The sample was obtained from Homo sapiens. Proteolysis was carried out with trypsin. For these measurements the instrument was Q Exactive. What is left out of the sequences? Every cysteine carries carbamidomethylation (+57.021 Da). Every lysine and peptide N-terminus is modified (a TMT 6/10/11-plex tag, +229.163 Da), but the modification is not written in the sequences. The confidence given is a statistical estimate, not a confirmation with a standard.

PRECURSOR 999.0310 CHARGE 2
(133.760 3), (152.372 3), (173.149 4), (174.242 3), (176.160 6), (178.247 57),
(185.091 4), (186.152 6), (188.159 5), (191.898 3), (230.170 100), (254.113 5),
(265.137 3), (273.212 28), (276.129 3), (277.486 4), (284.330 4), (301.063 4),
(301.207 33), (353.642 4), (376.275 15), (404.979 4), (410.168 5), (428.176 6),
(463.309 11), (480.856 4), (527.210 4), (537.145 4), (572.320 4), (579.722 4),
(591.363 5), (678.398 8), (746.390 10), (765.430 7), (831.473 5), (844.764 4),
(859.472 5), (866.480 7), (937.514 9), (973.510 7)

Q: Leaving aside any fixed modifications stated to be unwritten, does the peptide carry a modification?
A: No, nothing to report.

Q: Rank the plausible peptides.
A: APSSSSLNSATSSQSK (confidence 0.99)

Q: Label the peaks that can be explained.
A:
* 376.275 = y1+
* 463.309 = y2+
* 591.363 = y3+
* 678.398 = y4+
* 765.430 = y5+
* 866.480 = y6+
* 937.514 = y7+
* 301.207 = b1+
* 572.320 = b4+
* 746.390 = b6+
* 859.472 = b7+
* 973.510 = b8+
* 273.212 = a1+
* 831.473 = a7+
* 230.170 = intact tag

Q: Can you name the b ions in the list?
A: b1, b4, b6, b7 and b8.

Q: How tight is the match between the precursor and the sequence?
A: A theoretical m/z of 999.0312 puts the error at -0.2 ppm.